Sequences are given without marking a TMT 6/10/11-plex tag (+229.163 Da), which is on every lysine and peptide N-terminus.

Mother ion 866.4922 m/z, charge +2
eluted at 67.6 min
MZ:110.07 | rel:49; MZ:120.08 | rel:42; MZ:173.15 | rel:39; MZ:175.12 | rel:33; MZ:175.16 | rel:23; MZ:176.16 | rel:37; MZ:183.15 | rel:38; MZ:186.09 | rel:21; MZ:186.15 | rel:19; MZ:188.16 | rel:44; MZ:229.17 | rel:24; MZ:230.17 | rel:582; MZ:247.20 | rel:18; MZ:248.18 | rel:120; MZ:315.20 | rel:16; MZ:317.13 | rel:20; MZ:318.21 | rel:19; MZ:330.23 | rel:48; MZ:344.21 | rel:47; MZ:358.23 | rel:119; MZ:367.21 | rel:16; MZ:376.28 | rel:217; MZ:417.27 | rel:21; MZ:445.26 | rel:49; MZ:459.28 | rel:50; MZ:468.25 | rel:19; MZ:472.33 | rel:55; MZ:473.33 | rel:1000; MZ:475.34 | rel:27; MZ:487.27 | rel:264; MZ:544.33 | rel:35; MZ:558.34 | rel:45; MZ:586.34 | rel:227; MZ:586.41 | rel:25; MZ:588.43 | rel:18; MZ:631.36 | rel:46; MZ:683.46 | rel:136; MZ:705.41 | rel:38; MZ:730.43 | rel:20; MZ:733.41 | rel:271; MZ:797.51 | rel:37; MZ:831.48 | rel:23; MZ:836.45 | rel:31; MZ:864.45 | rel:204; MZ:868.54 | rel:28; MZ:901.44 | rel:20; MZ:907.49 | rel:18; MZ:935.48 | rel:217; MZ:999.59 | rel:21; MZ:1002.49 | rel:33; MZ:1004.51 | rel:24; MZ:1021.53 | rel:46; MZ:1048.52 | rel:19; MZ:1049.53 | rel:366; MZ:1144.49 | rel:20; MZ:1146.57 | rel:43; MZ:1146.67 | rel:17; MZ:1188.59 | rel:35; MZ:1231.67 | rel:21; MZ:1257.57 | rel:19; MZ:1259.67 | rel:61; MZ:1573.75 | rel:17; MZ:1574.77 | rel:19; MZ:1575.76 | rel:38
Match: QEVFMANPIPK - high
Molecular formula: C74[13C]8H132N16[15N]2O20S
Calculated mass: 1730.9795 Da
Matched intensity: 79%
Cleavages seen: 10 of 10
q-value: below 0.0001
Source protein: Dehydrogenase/reductase SDR family member 7C (DHRS7C, F7AS64)
Residues: 271-281
Organism: Equus caballus
Order not fixed by the main ion series: none
Peaks accounted for: 120.08 immonium F | 186.09 internal AN | 230.17 whole tag | 317.13 internal MAN | 330.23 a1 | 358.23 b1 | 376.28 y1 | 459.28 a2 | 473.33 y2 | 487.27 b2 | 558.34 a3 | 586.34 b3 | 586.41 y3 | 683.46 y4 | 705.41 a4 | 733.41 b4 | 797.51 y5 | 836.45 a5 | 864.45 b5 | 868.54 y6 | 907.49 a6 | 935.48 b6 | 999.59 y7 | 1021.53 a7 | 1049.53 b7 | 1146.57 b8 | 1231.67 a9 | 1259.67 b9

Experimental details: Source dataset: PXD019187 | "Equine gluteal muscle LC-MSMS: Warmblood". Organism of origin: Equus caballus. The digesting enzyme was trypsin. Analysis was carried out on Q Exactive HF.